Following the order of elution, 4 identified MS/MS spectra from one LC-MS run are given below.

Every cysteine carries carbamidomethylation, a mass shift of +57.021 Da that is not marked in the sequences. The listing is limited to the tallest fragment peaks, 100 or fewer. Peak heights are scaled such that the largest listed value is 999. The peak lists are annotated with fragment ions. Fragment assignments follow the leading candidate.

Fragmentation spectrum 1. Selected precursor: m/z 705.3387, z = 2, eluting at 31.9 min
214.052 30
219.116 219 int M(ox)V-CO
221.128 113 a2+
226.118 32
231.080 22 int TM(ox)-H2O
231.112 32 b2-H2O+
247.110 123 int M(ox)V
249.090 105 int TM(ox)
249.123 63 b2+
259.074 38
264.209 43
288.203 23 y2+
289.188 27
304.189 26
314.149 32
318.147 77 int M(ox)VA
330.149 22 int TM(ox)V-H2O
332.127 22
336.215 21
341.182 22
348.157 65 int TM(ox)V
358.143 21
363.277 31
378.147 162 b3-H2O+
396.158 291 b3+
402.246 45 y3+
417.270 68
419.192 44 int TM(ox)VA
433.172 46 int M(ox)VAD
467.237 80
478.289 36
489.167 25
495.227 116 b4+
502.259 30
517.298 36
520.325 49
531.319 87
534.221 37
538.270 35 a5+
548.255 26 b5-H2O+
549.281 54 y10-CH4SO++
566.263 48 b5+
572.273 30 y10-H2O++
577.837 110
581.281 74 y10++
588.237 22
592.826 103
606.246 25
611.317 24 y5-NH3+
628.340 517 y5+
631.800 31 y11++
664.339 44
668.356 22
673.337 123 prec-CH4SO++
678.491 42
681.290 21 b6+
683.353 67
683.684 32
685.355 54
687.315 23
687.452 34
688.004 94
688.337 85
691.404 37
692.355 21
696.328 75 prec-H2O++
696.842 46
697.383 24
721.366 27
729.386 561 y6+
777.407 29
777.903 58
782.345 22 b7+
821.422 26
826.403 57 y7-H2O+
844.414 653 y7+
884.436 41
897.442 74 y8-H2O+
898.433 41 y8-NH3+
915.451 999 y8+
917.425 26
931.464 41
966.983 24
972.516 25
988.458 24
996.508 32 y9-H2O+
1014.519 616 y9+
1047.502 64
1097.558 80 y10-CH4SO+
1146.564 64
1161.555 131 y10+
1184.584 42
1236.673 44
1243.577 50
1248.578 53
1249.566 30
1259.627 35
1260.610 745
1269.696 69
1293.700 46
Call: FTM(ox)VADTPENLR (99%)
Formula: C60H96N16O21S | From protein: LIM and SH3 domain protein 1 (LASP1, Q14847) | Neutral mass: 1408.663 Da | Order taken from the database: P8-E9, L11-R12

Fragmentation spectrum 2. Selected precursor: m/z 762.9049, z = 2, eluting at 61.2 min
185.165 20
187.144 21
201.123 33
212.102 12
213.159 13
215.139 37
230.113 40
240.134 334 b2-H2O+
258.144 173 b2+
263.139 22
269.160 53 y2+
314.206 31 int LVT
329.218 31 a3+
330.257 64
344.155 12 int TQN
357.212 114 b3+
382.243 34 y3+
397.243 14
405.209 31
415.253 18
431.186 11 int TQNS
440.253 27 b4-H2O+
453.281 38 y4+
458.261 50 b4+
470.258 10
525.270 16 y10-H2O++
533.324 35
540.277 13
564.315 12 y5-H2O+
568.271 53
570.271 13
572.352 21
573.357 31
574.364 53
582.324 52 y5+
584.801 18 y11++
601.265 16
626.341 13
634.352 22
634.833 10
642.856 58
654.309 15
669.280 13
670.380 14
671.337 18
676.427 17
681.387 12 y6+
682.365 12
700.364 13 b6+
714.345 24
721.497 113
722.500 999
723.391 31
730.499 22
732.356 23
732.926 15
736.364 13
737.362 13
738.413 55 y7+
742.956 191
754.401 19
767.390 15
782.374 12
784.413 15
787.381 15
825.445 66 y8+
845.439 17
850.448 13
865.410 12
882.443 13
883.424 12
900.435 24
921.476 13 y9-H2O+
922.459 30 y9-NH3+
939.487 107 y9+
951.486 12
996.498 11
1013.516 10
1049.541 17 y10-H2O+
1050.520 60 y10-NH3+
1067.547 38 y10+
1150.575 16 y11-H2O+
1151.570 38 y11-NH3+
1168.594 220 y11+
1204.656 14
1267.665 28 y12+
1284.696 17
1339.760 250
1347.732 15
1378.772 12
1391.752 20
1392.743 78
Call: (carb)-TLVTQNSGVEALIH (99%)
Formula: C65H109N19O23 | From protein: Junction plakoglobin (JUP, P14923) | Neutral mass: 1523.795 Da | Order taken from the database: T1-L2, I13-H14

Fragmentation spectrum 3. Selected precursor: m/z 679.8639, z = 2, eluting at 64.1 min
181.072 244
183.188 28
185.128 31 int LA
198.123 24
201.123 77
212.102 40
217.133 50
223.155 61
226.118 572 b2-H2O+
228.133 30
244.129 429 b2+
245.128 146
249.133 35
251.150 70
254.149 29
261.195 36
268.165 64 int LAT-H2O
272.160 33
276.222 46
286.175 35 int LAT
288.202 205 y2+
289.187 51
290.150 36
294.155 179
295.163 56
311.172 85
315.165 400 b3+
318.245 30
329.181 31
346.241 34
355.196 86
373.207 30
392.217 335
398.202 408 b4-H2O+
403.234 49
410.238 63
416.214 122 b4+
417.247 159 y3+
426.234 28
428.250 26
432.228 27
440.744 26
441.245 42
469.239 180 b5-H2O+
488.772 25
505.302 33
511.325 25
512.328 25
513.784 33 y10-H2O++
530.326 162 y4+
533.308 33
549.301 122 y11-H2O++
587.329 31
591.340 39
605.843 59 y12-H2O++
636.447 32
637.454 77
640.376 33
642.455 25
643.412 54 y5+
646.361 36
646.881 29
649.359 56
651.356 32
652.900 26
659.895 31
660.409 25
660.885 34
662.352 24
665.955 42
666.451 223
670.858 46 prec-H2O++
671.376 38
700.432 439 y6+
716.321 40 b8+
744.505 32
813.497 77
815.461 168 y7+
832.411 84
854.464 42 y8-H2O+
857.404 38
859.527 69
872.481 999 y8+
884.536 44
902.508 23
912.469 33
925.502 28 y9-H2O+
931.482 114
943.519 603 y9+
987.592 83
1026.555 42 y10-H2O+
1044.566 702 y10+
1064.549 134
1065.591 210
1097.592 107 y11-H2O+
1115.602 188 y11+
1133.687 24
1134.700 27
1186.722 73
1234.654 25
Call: (carb)-SLATAGDGLIELR (99%)
Formula: C57H99N17O21 | From protein: Prohibitin 1 (PHB1, P35232) | Neutral mass: 1357.713 Da | Order taken from the database: S1-L2, L12-R13

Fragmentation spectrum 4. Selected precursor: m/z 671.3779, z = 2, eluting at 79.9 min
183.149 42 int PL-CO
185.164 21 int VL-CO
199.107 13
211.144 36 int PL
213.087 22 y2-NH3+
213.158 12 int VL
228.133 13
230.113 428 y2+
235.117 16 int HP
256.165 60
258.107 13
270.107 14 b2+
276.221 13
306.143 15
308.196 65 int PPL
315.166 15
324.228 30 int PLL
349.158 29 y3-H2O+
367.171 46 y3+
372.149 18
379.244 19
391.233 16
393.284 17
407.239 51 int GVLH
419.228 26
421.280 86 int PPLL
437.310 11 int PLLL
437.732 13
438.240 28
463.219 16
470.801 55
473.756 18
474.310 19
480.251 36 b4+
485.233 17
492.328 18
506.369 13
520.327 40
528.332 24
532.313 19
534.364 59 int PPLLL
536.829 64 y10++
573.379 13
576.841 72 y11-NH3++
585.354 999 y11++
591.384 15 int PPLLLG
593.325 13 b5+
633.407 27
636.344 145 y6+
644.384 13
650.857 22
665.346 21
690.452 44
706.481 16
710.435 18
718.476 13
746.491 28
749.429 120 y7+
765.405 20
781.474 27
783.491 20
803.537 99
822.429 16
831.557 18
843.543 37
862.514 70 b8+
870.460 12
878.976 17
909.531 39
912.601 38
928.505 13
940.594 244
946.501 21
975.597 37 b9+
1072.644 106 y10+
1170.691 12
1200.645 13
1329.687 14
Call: (carb)-EPPLLLGVLHPN (99%)
Formula: C62H100N16O17 | From protein: Adipocyte plasma membrane-associated protein (APMAP, Q9HDC9) | Neutral mass: 1340.741 Da | Order taken from the database: P3-L4, G7-V8, P11-N12

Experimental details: The sample is from Homo sapiens. Conditions of this sample: strain: BT-474; material: cultured breast cancer cells; extract: full proteome, hydrophilic strong anion exchange fractionation; fraction: 9. Fragment ions were generated by HCD.